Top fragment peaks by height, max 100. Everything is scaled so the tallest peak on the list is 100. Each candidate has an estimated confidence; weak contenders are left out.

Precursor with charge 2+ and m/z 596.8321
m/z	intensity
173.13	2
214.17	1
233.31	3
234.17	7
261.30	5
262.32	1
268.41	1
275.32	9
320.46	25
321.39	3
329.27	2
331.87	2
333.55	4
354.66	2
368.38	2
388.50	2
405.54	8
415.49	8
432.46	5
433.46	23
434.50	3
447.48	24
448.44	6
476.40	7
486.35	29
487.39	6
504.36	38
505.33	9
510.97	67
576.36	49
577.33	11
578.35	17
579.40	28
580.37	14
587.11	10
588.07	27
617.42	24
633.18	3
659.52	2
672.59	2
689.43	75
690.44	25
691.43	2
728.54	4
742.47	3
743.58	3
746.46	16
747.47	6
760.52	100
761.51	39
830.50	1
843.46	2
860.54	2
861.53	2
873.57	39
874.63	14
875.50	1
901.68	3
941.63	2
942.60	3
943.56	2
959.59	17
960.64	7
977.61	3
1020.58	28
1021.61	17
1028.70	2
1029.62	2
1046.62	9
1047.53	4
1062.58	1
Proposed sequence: TAFLAIENVSK
Probability: 99%
Chemical formula: C54H89N13O17; Monoisotopic mass: 1191.6499 Da; Precursor mass error: -0.2 ppm; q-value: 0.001; Source protein: Nitrate transport protein NrtD (nrtD, P73449); Residues: 16-26; Protein's organism: Synechocystis sp.
Peak assignments:
760.52 → y7
689.43 → y6
510.97 → y9++
576.36 → y5
761.51 → y7 isotope
873.57 → y8
504.36 → b5
486.35 → b5-H2O
1020.58 → y9
588.07 → prec-H2O++
690.44 → y6 isotope
447.48 → y4
617.42 → b6
433.46 → b4
959.59 → b9
1021.61 → y9 isotope
746.46 → b7
874.63 → y8 isotope
577.33 → y5 isotope
505.33 → b5 isotope
1046.62 → b10
234.17 → y2
476.40 → a5
960.64 → b9 isotope
747.47 → b7 isotope
448.44 → y4 isotope
487.39 → b5-H2O isotope
728.54 → b7-H2O
1047.53 → b10 isotope
942.60 → b9-NH3
434.50 → b4 isotope
742.47 → y7-H2O
860.54 → b8
173.13 → b2
843.46 → b8-NH3
943.56 → b9-NH3 isotope
1029.62 → b10-NH3

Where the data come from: Sample: Synechocystis sp. PCC 6803. Proteins were subjected to digestion with trypsin. These spectra were measured on LTQ Orbitrap Velos. Fragment masses are of low resolution, good to about 0.5 m/z.